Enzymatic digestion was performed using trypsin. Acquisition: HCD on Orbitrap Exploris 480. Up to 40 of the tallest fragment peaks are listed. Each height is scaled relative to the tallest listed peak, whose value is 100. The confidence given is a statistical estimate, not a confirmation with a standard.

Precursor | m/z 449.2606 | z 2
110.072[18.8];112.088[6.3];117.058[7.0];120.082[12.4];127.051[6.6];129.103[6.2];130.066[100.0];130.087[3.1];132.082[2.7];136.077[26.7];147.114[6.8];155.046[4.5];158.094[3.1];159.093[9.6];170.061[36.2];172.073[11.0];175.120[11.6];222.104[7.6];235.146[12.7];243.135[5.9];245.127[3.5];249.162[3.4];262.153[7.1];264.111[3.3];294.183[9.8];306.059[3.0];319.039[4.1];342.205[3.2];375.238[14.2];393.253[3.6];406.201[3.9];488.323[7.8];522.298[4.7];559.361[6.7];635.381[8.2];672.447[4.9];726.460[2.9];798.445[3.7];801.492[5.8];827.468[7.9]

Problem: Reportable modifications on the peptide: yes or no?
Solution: Negative.

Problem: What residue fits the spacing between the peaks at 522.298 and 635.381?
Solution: Between the peaks lies a gap of 113.083, matching leucine or isoleucine (L/I), for which the residue mass is 113.084.

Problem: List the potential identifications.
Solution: VYIEVFK
Match probability: 99%
Lower-ranked matches: none found

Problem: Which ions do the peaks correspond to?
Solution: 120.082 immonium F, 129.103 y1-H2O, 130.087 y1-NH3, 136.077 immonium Y, 147.114 y1, 235.146 a2, 294.183 y2, 342.205 int(IEV), 393.253 y3, 406.201 int(YIE), 522.298 y4, 635.381 y5, 798.445 y6

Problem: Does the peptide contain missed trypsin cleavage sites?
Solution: Missed sites: 0.

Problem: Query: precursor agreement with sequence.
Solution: With a calculated m/z of 449.2577, the error comes to +6.6 ppm.